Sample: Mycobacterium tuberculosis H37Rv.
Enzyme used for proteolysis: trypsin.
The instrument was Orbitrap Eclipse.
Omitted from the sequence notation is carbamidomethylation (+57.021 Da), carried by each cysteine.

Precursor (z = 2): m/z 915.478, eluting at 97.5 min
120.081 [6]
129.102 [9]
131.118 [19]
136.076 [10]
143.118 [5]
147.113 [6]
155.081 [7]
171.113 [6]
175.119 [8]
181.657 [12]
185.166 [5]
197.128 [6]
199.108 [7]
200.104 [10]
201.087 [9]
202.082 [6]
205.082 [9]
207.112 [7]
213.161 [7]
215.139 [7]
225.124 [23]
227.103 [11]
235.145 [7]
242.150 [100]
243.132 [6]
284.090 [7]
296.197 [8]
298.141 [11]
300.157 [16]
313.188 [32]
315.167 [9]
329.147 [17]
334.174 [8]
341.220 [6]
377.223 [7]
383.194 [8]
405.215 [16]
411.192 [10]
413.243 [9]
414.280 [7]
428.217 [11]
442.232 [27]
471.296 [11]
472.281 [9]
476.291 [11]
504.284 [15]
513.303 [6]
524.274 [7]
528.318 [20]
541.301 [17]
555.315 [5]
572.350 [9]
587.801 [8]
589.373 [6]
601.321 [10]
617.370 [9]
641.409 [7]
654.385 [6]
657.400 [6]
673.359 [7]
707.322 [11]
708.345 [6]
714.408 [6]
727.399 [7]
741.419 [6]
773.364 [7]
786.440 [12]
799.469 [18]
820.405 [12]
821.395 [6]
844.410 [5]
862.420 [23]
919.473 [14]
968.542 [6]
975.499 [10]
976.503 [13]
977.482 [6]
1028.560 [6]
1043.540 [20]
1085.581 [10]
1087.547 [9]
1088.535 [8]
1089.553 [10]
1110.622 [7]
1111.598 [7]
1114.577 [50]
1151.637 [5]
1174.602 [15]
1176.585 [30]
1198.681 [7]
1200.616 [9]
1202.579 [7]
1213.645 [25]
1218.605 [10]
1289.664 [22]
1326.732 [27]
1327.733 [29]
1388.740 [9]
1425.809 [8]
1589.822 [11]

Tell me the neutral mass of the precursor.
A neutral mass of 1828.941 Da follows from (m/z − 1.00728) × 2.

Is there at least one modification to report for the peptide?
The answer is no.

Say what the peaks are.
b2 at 242.150, b3 at 313.188, y11 at 1176.585, b12 isotope at 1327.733, b12 at 1326.732, b4 at 442.232, y8 at 862.420, b2-NH3 at 225.124, y12 at 1289.664, b5 at 541.301, internal QAE at 329.147, internal AEV at 300.157, internal QAEV at 428.217, y10 at 1089.553, y9 at 975.499, internal LKTE at 472.281, y13 at 1388.740, y2 at 205.082, internal LSN at 315.167, internal AEVL at 413.243, b5-NH3 at 524.274, b9 at 968.542, b7 at 741.419, b6 at 654.385, a5 at 513.303, y8-H2O at 844.410

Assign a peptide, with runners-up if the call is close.
IQAEVLSNLKTELEGDA
Confidence: very strong
Further peaks fit a co-eluting peptide: GLAYVLVAEDGTLGGPVAK (2+, m/z 915.51): y1 at 147.113, b2 at 171.113, b4 at 405.215, y5 at 471.296, b5 at 504.284, y6 at 528.318, b6 at 617.370, y9 at 799.469, y11 at 1043.540, y12 at 1114.577, y13 at 1213.645, y15 at 1425.809